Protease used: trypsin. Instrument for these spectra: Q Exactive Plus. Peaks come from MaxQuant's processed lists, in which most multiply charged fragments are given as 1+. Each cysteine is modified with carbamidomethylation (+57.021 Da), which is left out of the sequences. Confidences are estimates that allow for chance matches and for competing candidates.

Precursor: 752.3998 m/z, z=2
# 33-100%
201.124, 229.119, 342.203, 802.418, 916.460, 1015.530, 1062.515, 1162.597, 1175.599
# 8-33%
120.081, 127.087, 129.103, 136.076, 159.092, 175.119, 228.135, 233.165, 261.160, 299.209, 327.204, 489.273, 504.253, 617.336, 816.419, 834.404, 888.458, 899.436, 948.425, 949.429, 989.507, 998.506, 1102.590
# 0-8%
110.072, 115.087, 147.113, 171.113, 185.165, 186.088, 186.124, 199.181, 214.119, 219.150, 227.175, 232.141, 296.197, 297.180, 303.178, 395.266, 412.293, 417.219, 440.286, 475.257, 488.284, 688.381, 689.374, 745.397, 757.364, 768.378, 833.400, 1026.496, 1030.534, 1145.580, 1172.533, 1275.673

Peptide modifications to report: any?
No, none to report.

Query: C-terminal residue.
R = arginine.

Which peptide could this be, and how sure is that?
DILFVNGQISNAGR [99%]

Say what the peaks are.
916.460 [y9]; 1015.530 [y10]; 229.119 [b2]; 342.203 [b3]; 1162.597 [y11]; 201.124 [a2]; 802.418 [y8]; 120.081 [imm F]; 617.336 [y6]; 504.253 [y5]; 489.273 [b4]; 175.119 [y1]; 233.165 [int LF-CO]; 261.160 [int LF]; 899.436 [y9-NH3]; 998.506 [y10-NH3]; 745.397 [y7]; 214.119 [int VN]; 1275.673 [y12]; 417.219 [y4]; 199.181 [int IL-CO]; 186.088 [int GQ]; 303.178 [y3]; 227.175 [int IL]; 232.141 [y2]; 1145.580 [y11-NH3]; 186.124 [int VN-CO]

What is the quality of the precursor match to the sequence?
Computed m/z 752.3993, giving +0.6 ppm error.

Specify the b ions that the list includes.
b2, b3 and b4.